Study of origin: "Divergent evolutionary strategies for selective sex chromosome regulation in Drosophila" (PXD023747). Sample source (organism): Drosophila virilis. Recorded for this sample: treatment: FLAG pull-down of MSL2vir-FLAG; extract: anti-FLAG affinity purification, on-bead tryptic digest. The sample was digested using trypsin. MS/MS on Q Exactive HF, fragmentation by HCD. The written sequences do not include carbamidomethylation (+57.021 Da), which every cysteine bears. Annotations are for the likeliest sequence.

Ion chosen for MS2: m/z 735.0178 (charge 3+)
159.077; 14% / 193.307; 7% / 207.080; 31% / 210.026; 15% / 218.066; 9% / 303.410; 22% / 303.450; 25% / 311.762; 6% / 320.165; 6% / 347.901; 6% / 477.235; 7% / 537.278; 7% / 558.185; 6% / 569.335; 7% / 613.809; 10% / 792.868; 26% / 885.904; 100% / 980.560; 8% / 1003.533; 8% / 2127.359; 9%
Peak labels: 207.080 y(2); 320.165 y(3); 613.809 b(10)++; 792.868 b(13)++; 885.904 b(15)++; 980.560 b(8)
Hits:
- LKREPQDIMDDQDADILGM [0.90]
Chemical formula: C91H151N25O34S2
Explained intensity: 55%
Cleavages seen: 6 of 18
Observed mass: 2202.032 Da
Stretches of unproven order: L1-I8, M9-D10, D11-D13, A14-D15, G18-M19